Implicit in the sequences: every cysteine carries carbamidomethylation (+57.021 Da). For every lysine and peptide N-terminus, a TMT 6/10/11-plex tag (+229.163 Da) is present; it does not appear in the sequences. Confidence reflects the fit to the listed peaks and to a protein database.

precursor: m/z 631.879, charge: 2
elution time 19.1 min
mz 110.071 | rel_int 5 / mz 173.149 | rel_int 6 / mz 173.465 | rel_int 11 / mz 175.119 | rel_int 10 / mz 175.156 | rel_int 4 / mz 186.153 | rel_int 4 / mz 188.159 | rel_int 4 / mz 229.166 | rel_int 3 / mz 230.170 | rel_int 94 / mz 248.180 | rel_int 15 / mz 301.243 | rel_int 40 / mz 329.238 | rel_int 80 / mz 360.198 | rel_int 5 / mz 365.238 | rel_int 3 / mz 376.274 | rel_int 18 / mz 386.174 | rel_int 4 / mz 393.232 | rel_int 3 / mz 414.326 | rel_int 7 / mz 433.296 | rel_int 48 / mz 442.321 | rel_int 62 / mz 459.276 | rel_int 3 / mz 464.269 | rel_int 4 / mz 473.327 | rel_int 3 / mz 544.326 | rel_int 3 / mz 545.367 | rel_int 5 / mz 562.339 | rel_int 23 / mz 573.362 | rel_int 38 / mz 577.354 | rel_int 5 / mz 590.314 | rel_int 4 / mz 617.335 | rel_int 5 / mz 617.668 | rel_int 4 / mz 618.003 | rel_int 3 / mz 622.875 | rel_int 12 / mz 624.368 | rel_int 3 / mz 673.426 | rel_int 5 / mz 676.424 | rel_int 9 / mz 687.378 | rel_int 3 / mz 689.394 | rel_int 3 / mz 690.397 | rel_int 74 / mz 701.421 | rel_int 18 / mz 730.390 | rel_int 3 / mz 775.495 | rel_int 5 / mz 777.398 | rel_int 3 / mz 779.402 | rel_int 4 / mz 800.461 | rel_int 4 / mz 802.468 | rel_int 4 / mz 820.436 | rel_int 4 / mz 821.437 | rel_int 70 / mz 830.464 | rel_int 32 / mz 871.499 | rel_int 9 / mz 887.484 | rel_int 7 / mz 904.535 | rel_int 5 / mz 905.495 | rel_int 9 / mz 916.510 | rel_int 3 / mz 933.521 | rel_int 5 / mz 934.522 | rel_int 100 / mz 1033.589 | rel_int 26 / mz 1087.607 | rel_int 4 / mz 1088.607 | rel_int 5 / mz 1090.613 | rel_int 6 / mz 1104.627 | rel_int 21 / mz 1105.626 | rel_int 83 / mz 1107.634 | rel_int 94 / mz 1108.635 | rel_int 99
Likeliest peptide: VLMGAEGK [99%]
Elemental formula: C50[13C]8H101N11[15N]2O15S; Monoisotopic mass: 1261.7470 Da; Intensity explained: 59%; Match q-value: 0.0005; Precursor neutral mass: 1261.743 Da; Residues the ladder does not order: G4-A5
Annotation: 230.170 -> tag ion, 301.243 -> a1, 329.238 -> b1, 376.274 -> y1, 414.326 -> a2, 433.296 -> y2, 442.321 -> b2, 544.326 -> y3-H2O, 545.367 -> a3, 562.339 -> y3, 573.362 -> b3, 622.875 -> parent-H2O(2+), 673.426 -> a5, 690.397 -> y5, 701.421 -> b5, 802.468 -> a6, 821.437 -> y6, 830.464 -> b6, 887.484 -> b7, 916.510 -> y7-H2O, 934.522 -> y7

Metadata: Sample species: Thermochaetoides thermophila. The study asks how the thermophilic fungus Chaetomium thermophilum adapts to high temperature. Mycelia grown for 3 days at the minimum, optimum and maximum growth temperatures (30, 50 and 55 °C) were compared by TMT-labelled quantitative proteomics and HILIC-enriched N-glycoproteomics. Sample details: strain: CGMCC 3.17990; material: mycelium; medium: CCM medium; time: 3 days growth; temperature: 30, 50 and 55 °C mixed in one TMT set; fraction: 10. The proteins had been digested by trypsin. These are HCD spectra acquired on Q Exactive Plus.